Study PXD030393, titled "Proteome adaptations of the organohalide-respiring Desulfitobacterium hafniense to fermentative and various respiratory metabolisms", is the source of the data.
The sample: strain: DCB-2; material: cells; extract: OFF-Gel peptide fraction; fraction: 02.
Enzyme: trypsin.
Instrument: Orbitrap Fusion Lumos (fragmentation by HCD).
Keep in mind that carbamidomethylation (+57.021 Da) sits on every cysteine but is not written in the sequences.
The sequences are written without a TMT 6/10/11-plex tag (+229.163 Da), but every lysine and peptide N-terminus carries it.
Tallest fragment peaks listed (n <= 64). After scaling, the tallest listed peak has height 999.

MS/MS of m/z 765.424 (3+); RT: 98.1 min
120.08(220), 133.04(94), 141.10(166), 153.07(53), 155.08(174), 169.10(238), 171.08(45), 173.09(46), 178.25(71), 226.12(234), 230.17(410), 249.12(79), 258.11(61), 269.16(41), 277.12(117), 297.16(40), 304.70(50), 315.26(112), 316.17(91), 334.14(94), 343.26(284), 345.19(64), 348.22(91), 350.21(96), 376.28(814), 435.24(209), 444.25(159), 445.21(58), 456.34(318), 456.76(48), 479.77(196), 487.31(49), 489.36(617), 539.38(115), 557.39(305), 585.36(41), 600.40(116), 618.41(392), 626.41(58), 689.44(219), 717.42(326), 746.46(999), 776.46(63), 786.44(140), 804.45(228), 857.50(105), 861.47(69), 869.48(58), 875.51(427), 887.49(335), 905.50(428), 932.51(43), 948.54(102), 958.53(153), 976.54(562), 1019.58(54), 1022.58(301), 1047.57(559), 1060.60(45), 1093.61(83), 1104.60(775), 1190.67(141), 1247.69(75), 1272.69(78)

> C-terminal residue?
That is lysine (K).

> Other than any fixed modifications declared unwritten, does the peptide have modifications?
The answer is no.

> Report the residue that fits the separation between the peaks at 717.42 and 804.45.
Subtraction gives 87.03, which matches the residue mass of serine (S) (87.03).

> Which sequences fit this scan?
ILTCSTAAGPAFEGAEIK
How sure: very high

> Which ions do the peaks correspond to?
- 120.08: imm(F)
- 133.04: imm(C(cam))
- 141.10: int PA-CO
- 155.08: int GP
- 169.10: int PA
- 173.09: int TA
- 226.12: int AGP
- 230.17: intact tag
- 249.12: int FE-CO
- 258.11: int EGA
- 277.12: int FE
- 297.16: int AAGP
- 315.26: a1
- 316.17: int PAF
- 334.14: int FEG
- 343.26: b1
- 376.28: y1
- 445.21: int PAFE
- 456.34: b2
- 489.36: y2
- 539.38: b3-H2O
- 557.39: b3
- 600.40: y3-H2O
- 618.41: y3
- 689.44: y4
- 717.42: b4
- 746.46: y5
- 776.46: a5
- 786.44: b5-H2O
- 804.45: b5
- 857.50: y6-H2O
- 875.51: y6
- 887.49: b6-H2O
- 905.50: b6
- 948.54: a7
- 958.53: b7-H2O
- 976.54: b7
- 1019.58: a8
- 1022.58: y7
- 1047.57: b8
- 1093.61: y8
- 1104.60: b9
- 1190.67: y9
- 1247.69: y10
- 1272.69: b11

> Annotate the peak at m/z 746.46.
That peak, m/z 746.46, is y5: the last 5 residues (GAEIK), charge 1+.

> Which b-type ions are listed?
b1, b2, b3, b4, b5, b6, b7, b8, b9 and b11.

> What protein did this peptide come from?
Ferredoxin (Dhaf_3310, B8G2H8), residues 373 to 390.

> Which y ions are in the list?
y1, y2, y3, y4, y5, y6, y7, y8, y9 and y10.